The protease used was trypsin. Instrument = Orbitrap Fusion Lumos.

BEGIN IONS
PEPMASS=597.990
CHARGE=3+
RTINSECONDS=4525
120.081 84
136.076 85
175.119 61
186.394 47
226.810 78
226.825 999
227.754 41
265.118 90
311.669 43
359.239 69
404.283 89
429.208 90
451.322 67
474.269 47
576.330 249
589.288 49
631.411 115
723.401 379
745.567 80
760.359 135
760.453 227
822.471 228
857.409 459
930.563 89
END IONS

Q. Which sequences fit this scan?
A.
1. (+304.21)-GVDFVIPGNDDAIR [very strong, 99%]

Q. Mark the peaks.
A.
- imm. F, 120.081
- y1, 175.119
- y3, 359.239
- y8^2, 429.208
- y4, 474.269
- b3, 576.330
- y5, 589.288
- b4, 723.401
- y7, 760.359
- b5, 822.471
- y8, 857.409

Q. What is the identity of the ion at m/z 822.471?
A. Ion: b5. m/z: 822.471. Corresponds to the first 5 residues (GVDFV), charge 1+.

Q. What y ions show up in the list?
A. y1, y3, y4, y5, y7 and y8.

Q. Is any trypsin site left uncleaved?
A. No, none.